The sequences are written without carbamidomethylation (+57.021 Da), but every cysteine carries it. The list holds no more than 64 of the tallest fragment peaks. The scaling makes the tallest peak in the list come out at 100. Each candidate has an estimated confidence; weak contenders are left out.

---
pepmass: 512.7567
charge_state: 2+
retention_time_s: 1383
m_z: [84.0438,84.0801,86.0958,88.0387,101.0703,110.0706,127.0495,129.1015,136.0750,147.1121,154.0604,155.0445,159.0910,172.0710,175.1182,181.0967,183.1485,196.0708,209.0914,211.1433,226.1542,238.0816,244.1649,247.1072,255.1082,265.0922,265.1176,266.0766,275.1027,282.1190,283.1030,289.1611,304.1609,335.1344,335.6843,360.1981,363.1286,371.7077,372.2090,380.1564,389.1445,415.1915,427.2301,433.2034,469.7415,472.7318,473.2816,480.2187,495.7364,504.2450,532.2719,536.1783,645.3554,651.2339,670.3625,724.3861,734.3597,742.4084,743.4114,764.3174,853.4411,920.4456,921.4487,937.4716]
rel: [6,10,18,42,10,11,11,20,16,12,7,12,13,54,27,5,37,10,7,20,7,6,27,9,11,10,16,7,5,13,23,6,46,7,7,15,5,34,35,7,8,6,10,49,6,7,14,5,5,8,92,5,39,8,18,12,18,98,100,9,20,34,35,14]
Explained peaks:
* 175.12 = y1
* 304.16 = y2
* 433.20 = y3
* 532.27 = y4
* 645.36 = y5
* 742.41 = y6
* 371.71 = y6 2+
* 853.44 = y7
* 172.07 = b2
* 283.10 = b3
* 380.16 = b4
* 415.19 = y3-H2O
* 154.06 = b2-H2O
* 155.04 = b2-NH3
* 265.09 = b3-H2O
* 266.08 = b3-NH3
* 363.13 = b4-NH3
* 255.11 = a3
* 504.25 = precursor-NH3 2+
* 181.10 = Q[-17.0265]P-CO internal
* 183.15 = PI-CO internal
* 209.09 = Q[-17.0265]P internal
* 211.14 = PI internal
* 84.04 = imm. E-H2O
* 86.10 = imm. L/I
Sequences that fit:
1. NGQ[-17.0265]PIVEER (confidence 85%)
2. N[-17.0265]GQPIVEER (confidence 5%)
The peaks do not settle the modification site.
Modified residues: ammonia loss on Q3
Theoretical neutral mass: 1023.4985 Da
Precursor error: +0.3 ppm
Intensity explained: 51%
Bond coverage: 7 of 8
Observed mass: 1023.499 Da
Order not shown by the fragments: N1-G2

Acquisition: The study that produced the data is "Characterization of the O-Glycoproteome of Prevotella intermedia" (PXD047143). Sample source (organism): Prevotella intermedia ATCC 25611 = DSM 20706. Sample conditions: strain: ATCC 25611. The peptides come from proteins digested with trypsin. What were the spectra measured on? Orbitrap Fusion Lumos.